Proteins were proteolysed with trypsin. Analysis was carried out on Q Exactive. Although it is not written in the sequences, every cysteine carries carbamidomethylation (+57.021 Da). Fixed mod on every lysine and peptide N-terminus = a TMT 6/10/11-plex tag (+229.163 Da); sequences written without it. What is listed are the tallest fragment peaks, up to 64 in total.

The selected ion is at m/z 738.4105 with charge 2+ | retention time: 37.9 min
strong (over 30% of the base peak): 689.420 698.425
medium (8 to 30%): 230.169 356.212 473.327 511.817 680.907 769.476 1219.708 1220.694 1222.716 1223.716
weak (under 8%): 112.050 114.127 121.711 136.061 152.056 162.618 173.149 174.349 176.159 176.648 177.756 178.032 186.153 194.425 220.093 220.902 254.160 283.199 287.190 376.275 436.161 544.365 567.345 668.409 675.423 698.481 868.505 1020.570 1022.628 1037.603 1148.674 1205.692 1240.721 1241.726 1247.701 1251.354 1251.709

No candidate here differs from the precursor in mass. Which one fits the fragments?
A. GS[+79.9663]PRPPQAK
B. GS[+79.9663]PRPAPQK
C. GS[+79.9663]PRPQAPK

It is C, GS[+79.9663]PRPQAPK.

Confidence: 99%
Assignments:
  689.420 p-H3PO4++
  230.169 whole tag
  511.817 y(7)++
  769.476 y(5)
  473.327 y(2)
  356.212 b(2)-H3PO4
  1022.628 y(7)
  544.365 y(3)
  376.275 y(1)
  287.190 b(1)
  254.160 internal-PR